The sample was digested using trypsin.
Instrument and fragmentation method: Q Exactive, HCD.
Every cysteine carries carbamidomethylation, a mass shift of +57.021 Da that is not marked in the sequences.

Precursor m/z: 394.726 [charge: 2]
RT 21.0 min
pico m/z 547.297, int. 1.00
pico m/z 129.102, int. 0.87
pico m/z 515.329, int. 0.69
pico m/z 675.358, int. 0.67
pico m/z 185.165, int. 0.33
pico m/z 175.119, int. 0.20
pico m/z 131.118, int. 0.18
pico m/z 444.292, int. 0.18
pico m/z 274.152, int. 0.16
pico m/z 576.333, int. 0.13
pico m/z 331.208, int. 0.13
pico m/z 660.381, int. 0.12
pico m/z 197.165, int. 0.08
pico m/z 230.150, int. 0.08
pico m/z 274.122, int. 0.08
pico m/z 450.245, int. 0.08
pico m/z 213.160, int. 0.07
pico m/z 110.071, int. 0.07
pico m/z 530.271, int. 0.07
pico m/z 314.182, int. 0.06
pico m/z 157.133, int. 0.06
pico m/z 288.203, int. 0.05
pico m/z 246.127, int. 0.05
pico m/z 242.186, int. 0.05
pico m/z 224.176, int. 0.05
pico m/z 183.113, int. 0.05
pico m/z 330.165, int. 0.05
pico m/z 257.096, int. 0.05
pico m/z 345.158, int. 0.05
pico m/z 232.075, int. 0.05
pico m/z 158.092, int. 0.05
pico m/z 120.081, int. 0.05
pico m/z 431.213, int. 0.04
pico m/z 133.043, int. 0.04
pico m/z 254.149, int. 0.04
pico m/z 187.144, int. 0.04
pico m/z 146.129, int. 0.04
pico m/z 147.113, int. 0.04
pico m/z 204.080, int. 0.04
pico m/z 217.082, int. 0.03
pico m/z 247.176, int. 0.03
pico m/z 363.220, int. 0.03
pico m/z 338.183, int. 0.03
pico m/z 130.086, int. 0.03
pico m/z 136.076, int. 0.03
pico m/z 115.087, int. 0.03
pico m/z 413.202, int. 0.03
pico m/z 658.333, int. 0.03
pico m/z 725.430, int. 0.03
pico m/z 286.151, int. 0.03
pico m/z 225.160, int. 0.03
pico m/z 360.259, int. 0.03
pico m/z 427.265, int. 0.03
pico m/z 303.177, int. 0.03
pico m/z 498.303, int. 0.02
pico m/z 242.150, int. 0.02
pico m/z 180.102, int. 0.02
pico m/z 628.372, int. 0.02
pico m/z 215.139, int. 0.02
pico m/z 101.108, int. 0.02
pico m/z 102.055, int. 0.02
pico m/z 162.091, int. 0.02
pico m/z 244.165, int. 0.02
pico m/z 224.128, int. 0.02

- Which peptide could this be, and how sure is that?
  ICAIGVR
Posterior probability: 0.99

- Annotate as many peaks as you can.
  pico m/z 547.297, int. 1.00 ?
pico m/z 129.102, int. 0.87 ?
pico m/z 515.329, int. 0.69 y5
pico m/z 675.358, int. 0.67 y6
pico m/z 185.165, int. 0.33 ?
pico m/z 175.119, int. 0.20 y1
pico m/z 131.118, int. 0.18 ?
pico m/z 444.292, int. 0.18 y4
pico m/z 274.152, int. 0.16 ?
pico m/z 576.333, int. 0.13 ?
pico m/z 331.208, int. 0.13 y3
pico m/z 660.381, int. 0.12 ?
pico m/z 197.165, int. 0.08 ?
pico m/z 230.150, int. 0.08 ?
pico m/z 274.122, int. 0.08 b2
pico m/z 450.245, int. 0.08 ?
pico m/z 213.160, int. 0.07 ?
pico m/z 110.071, int. 0.07 ?
pico m/z 530.271, int. 0.07 ?
pico m/z 314.182, int. 0.06 y3-NH3
pico m/z 157.133, int. 0.06 ?
pico m/z 288.203, int. 0.05 ?
pico m/z 246.127, int. 0.05 a2
pico m/z 242.186, int. 0.05 ?
pico m/z 224.176, int. 0.05 ?
pico m/z 183.113, int. 0.05 ?
pico m/z 330.165, int. 0.05 ?
pico m/z 257.096, int. 0.05 ?
pico m/z 345.158, int. 0.05 b3
pico m/z 232.075, int. 0.05 ?
pico m/z 158.092, int. 0.05 y1-NH3
pico m/z 120.081, int. 0.05 ?
pico m/z 431.213, int. 0.04 ?
pico m/z 133.043, int. 0.04 imm. C(cam)
pico m/z 254.149, int. 0.04 ?
pico m/z 187.144, int. 0.04 ?
pico m/z 146.129, int. 0.04 ?
pico m/z 147.113, int. 0.04 ?
pico m/z 204.080, int. 0.04 ?
pico m/z 217.082, int. 0.03 ?
pico m/z 247.176, int. 0.03 ?
pico m/z 363.220, int. 0.03 ?
pico m/z 338.183, int. 0.03 y6(2+)
pico m/z 130.086, int. 0.03 ?
pico m/z 136.076, int. 0.03 ?
pico m/z 115.087, int. 0.03 ?
pico m/z 413.202, int. 0.03 ?
pico m/z 658.333, int. 0.03 y6-NH3
pico m/z 725.430, int. 0.03 ?
pico m/z 286.151, int. 0.03 ?
pico m/z 225.160, int. 0.03 ?
pico m/z 360.259, int. 0.03 ?
pico m/z 427.265, int. 0.03 y4-NH3
pico m/z 303.177, int. 0.03 ?
pico m/z 498.303, int. 0.02 y5-NH3
pico m/z 242.150, int. 0.02 int. AIG
pico m/z 180.102, int. 0.02 ?
pico m/z 628.372, int. 0.02 ?
pico m/z 215.139, int. 0.02 ?
pico m/z 101.108, int. 0.02 ?
pico m/z 102.055, int. 0.02 ?
pico m/z 162.091, int. 0.02 ?
pico m/z 244.165, int. 0.02 ?
pico m/z 224.128, int. 0.02 ?

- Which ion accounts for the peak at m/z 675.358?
  Ion y6 is the peak at m/z 675.358: the last 6 residues (CAIGVR), charge 1+.

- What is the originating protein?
  Octanoyl-[acyl-carrier-protein]:protein N-octanoyltransferase LIPT2, mitochondrial (LIPT2, A6NK58), residues 152 to 158.

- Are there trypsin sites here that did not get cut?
  It has none.